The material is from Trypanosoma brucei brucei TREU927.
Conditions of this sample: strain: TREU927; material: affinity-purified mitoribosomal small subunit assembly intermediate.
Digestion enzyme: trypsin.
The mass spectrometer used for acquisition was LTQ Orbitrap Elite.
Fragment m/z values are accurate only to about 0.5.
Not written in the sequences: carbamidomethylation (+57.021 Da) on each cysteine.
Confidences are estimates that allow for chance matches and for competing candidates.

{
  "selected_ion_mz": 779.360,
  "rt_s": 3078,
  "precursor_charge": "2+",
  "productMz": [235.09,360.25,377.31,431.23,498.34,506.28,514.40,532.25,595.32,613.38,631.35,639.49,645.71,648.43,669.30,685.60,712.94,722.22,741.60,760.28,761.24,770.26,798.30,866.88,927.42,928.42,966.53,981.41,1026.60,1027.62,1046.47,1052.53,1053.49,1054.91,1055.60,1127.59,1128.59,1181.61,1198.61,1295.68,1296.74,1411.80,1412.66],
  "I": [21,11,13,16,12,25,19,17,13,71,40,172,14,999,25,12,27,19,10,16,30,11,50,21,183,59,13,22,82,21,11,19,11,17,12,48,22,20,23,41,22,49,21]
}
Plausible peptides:
1) DFPATVEEYEMVK | near certain
Mods: none; Theoretical neutral mass: 1556.7069 Da; Bonds covered: 10 of 12; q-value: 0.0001; Protein match: Large ribosomal subunit protein uL15/eL18 domain-containing protein (Tb05.6E7.1030, Q57U68); Position in protein: 328-340; Precursor neutral mass: 1556.705 Da
Ion assignments:
y3	377.31
y4	506.28
y5	669.30
y6	798.30
y7	927.42
y8	1026.60
y9	1127.59
y10	1198.61
y11	1295.68
y11^2+	648.43
b4	431.23
b5	532.25
b6	631.35
b9	1052.53
b12	1411.80
y11-18^2+	639.49
y12-18^2+	712.94
b6-18	613.38
a2	235.09
y7 M+1	928.42
y8 M+1	1027.62
b9 M+1	1053.49
y9 M+1	1128.59
y11 M+1	1296.74
b12 M+1	1412.66